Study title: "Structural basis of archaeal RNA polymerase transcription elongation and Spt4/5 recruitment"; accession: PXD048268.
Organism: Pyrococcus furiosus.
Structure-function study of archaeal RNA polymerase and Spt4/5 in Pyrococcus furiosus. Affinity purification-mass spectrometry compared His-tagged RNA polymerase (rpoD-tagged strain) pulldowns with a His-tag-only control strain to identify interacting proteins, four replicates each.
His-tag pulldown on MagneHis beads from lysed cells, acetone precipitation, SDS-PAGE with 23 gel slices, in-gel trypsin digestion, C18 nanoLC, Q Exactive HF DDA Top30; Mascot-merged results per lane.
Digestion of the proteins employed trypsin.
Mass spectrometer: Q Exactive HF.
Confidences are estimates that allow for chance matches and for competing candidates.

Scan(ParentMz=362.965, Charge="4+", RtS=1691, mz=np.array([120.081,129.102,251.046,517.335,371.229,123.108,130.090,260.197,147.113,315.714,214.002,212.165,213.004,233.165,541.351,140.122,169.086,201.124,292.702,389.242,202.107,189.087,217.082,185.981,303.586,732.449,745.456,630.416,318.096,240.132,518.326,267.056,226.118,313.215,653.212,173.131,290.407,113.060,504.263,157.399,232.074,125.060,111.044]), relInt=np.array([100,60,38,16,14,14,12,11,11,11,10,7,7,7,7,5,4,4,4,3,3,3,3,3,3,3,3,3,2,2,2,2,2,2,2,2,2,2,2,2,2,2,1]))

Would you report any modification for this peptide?
No modification to report.

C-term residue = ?
Lysine, K.

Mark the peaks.
120.081 [immonium F], 129.102 [y1-H2O], 147.113 [y1], 189.087 [DT-CO internal], 201.124 [TV internal], 217.082 [DT internal], 233.165 [a2], 260.197 [y2], 315.714 [y5²⁺], 371.229 [y3-H2O], 389.242 [y3], 517.335 [y4], 630.416 [y5]

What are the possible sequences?
FLKDTVDIKEIK
Chance of being right: 99%

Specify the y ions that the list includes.
y1, y2, y3, y4 and y5.

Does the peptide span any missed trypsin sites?
2, namely after K3 and K9.